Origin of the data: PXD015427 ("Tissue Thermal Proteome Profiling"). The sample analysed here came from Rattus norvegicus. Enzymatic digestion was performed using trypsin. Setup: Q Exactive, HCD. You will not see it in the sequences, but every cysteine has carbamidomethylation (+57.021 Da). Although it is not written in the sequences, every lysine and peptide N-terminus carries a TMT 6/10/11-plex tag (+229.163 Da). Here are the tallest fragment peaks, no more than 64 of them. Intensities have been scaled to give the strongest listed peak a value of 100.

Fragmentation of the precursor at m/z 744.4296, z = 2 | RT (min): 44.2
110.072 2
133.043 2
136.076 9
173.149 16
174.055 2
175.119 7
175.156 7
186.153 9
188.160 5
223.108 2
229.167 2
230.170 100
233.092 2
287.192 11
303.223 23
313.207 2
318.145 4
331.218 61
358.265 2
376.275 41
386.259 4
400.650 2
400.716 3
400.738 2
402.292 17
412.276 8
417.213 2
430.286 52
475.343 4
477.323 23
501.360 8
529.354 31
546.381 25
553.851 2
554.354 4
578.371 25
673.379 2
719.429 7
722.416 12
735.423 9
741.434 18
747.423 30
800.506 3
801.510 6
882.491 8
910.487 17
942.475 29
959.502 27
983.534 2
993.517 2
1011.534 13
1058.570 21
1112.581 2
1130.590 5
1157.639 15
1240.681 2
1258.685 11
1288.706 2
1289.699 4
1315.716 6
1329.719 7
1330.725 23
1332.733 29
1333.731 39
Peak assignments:
y1: 376.28
y2: 477.32
y3: 578.37
y4: 741.43
y5: 959.50
y6: 1058.57
y7: 1157.64
b1: 331.22
b2: 430.29
b3: 529.35
b4: 747.42
b5: 910.49
b6: 1011.53
b7: 1112.58
y1-H2O: 358.27
y5-NH3: 942.48
b2-H2O: 412.28
b6-H2O: 993.52
a1: 303.22
a2: 402.29
a3: 501.36
a4: 719.43
a5: 882.49
a6: 983.53
precursor-H2O 2+: 735.42
int VW[+31.9898]: 318.15
int VVW[+31.9898]: 417.21
imm(Y): 136.08
whole tag: 230.17
Top hit: TVVW[+31.9898]YTTK [strong]
PTMs: dioxidation on W4
Precursor mass error: +0.6 ppm
Matched intensity: 70%
Backbone bonds with an ion: 7 of 7
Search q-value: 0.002
Species: Rattus norvegicus
Measured neutral mass: 1486.845 Da
Order not fixed by the main ion series: none